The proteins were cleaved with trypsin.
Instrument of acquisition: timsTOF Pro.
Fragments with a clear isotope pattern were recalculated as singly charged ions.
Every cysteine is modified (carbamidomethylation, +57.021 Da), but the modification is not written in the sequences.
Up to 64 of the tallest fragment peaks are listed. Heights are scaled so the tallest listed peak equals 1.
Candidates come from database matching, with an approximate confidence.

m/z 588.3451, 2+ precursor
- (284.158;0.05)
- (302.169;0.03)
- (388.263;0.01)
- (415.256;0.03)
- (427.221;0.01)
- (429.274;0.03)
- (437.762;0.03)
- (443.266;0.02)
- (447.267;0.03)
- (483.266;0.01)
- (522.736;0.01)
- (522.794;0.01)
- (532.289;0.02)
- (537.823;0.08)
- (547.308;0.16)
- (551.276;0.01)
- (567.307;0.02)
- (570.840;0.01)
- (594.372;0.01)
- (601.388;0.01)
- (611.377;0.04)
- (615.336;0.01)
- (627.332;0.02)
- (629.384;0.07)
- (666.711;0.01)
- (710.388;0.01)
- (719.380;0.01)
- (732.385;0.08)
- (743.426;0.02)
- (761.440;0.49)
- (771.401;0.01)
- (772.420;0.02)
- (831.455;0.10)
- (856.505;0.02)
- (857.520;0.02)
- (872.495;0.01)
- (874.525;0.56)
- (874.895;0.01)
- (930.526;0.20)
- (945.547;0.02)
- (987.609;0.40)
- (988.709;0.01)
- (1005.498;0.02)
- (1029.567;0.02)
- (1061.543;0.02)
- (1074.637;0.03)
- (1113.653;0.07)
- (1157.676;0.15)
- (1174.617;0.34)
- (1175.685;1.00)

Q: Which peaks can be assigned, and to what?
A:
y5: 547.31
y6: 761.44
y7: 874.53
y7++: 437.76
y8: 987.61
y9: 1074.64
y9++: 537.82
b3: 302.17
b4: 415.26
b5: 629.38
b9: 1029.57
y6-H2O: 743.43
y7-H2O: 856.51
b3-H2O: 284.16
b5-H2O: 611.38
a5: 601.39
prec: 1175.69

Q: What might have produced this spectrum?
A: TSILK[+86.0368]TEGLK
Conf.: 90%

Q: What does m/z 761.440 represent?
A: That peak, m/z 761.440, is y6: the last 6 residues (KTEGLK), charge 1+.